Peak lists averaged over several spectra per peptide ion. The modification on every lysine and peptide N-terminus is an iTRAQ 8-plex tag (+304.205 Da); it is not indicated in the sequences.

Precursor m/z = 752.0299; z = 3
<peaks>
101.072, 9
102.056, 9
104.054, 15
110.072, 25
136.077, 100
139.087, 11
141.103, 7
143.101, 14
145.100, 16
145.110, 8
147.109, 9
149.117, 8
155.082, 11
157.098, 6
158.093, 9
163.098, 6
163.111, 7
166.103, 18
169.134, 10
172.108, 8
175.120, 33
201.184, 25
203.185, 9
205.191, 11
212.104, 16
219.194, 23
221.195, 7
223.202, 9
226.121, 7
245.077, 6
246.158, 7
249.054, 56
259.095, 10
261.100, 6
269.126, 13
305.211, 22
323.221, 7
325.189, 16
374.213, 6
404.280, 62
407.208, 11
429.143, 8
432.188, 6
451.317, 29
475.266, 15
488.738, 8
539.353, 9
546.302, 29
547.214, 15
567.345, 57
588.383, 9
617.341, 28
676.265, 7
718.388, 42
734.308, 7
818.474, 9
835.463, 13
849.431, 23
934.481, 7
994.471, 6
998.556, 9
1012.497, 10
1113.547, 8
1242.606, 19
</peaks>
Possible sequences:
1. VYPGNYDEYMTAATQAR (99%)
Modifications: only the fixed ones
Elemental formula: C92[13C]7H148N25[15N]O32S
Bonds covered: 13 of 16
From protein: Probable ATP-binding protein YbiT (ybiT, P0A9U3)
Position in protein: 232-248
Assignments: 175.120 (y1), 246.158 (y2), 374.213 (y3), 475.266 (y4), 546.302 (y5), 617.341 (y6), 718.388 (y7), 849.431 (y8), 1012.497 (y9), 404.280 (b1), 567.345 (b2), 835.463 (b5), 1113.547 (b7), 1242.606 (b8), 158.093 (y1-NH3), 994.471 (y9-H2O), 539.353 (a2), 155.082 (internal-PG), 245.077 (internal-DE), 269.126 (internal-PGN), 432.188 (internal-YPGN), 547.214 (internal-PGNYD), 676.265 (internal-PGNYDE), 101.072 (immonium Q), 102.056 (immonium E), 104.054 (immonium M), 136.077 (immonium Y), 305.211 (cleaved tag)

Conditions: Organism(s): Escherichia coli. Fragmentation was done with HCD.